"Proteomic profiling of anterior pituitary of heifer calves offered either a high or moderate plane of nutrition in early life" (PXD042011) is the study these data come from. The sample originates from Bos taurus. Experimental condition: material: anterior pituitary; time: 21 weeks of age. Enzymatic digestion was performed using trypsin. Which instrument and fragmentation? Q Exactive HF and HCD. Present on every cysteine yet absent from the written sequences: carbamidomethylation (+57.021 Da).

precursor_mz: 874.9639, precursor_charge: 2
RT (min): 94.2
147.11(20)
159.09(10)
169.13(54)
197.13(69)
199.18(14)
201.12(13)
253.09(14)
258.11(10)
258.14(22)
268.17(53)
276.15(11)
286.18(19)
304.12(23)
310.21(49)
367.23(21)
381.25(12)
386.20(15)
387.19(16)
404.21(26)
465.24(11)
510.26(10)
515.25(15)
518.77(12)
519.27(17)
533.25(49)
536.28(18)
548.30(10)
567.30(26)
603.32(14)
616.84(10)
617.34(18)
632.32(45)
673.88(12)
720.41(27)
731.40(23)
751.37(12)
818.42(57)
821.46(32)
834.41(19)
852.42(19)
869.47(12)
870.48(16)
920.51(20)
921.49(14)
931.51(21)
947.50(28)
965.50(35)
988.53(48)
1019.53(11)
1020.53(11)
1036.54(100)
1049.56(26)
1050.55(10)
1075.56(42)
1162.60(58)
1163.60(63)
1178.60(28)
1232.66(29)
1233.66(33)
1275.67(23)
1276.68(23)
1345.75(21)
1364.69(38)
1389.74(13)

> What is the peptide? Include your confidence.
1. ALTVWEEVTPLTFSR | firm

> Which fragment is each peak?
510.26 → y4
720.41 → y6
821.46 → y7
920.51 → y8
1049.56 → y9
1178.60 → y10
1364.69 → y11
286.18 → b3
268.17 → b3-H2O
367.23 → b4-H2O
159.09 → imm W
Probably co-isolated: AVDHINTTIAPVLISSGLSVVEQEK, charge 3, m/z 874.15; its peaks: y1 147.11, y2 276.15, y3 404.21, y4 533.25, b5 536.28, y5 632.32, y6 731.40, b7 751.37, y7 818.42, b8 852.42, y8 931.51, b9 965.50, y9 988.53, b10 1036.54, y10 1075.56, y11 1162.60, b12 1232.66, b13 1345.75